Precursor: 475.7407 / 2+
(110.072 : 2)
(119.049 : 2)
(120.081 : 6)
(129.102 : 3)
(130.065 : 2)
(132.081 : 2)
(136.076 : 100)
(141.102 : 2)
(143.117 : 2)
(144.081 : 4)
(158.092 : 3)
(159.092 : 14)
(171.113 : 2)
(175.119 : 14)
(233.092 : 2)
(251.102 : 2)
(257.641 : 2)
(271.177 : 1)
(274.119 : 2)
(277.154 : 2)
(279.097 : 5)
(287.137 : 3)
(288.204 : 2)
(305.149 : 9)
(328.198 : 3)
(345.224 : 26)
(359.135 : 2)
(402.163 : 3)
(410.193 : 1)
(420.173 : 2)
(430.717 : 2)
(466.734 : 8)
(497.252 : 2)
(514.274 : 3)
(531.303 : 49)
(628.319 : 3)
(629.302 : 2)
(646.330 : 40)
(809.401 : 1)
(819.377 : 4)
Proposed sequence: [+27.9949]-LYDWGLR [fairly confident, 85%] or none of these [doubtful, 15%]
Modifications: formylation on the N-terminus; Molecular formula: C45H63N11O12; Mass error: +1.1 ppm; Neutral mass: 949.467 Da; Order not shown by the fragments: L1-Y2
Fragment annotation:
m/z 175.119: y1
m/z 288.204: y2
m/z 345.224: y3
m/z 531.303: y4
m/z 646.330: y5
m/z 305.149: b2
m/z 420.173: b3
m/z 158.092: y1-17
m/z 271.177: y2-17
m/z 328.198: y3-17
m/z 514.274: y4-17
m/z 257.641: y4-17^2
m/z 628.319: y5-18
m/z 629.302: y5-17
m/z 287.137: b2-18
m/z 402.163: b3-18
m/z 277.154: a2
m/z 466.734: precursor-18^2
m/z 143.117: internal GL-28
m/z 171.113: internal GL
m/z 251.102: internal YD-28
m/z 279.097: internal YD
m/z 359.135: internal DWG
m/z 136.076: Y immonium
m/z 159.092: W immonium

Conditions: Sampled organism(s): Mus musculus. Conditions of this sample: genotype: wild type; material: heart; extract: integral membrane fraction (carbonate-extracted); time: adult. Proteolysis: trypsin.